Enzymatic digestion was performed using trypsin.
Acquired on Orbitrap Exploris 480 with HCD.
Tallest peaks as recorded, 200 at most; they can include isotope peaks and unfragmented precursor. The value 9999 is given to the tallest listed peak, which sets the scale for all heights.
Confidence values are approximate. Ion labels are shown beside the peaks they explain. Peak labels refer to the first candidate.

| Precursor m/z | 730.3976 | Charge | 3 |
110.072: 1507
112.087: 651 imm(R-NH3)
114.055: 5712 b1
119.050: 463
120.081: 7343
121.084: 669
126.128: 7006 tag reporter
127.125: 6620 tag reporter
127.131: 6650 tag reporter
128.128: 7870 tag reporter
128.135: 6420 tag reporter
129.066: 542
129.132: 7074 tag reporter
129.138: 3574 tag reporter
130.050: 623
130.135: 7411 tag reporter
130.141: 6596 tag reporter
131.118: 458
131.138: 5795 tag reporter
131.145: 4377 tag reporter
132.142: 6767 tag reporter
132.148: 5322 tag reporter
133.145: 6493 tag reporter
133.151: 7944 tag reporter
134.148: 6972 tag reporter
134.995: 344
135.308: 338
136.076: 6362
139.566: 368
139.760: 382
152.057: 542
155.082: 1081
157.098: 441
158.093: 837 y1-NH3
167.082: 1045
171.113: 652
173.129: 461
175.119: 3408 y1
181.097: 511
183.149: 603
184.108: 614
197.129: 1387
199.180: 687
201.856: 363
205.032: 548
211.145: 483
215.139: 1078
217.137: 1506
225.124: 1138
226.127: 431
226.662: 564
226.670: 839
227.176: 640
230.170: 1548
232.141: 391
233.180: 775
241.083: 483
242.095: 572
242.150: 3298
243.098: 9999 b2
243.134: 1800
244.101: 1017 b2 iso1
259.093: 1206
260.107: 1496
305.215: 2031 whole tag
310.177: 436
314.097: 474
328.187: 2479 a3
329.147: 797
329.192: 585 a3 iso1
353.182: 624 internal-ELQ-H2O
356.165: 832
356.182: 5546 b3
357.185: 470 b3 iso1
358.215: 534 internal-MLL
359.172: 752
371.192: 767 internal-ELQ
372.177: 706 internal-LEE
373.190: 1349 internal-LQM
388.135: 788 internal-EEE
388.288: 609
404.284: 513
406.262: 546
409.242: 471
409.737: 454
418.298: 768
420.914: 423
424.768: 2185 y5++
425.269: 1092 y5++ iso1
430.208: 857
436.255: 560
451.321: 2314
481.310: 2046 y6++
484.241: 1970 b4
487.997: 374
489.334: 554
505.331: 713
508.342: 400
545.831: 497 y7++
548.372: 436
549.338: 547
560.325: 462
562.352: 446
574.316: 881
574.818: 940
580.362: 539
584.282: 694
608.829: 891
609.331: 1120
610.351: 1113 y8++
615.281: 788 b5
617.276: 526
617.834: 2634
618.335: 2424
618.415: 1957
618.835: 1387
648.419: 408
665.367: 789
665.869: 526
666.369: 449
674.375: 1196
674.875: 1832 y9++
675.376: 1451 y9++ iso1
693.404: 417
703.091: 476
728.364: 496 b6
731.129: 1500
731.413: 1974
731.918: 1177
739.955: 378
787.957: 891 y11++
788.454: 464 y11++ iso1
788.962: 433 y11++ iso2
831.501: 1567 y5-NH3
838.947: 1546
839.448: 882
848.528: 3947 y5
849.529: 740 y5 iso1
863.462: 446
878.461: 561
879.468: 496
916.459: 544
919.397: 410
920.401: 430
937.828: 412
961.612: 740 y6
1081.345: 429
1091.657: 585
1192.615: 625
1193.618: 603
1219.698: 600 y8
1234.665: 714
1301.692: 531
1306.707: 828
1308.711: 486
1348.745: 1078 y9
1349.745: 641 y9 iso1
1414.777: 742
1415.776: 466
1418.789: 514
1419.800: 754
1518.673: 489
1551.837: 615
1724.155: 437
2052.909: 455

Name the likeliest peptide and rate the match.
[Acetyl]-AELQMLLEEEIPSGK[TMTpro]R (99%)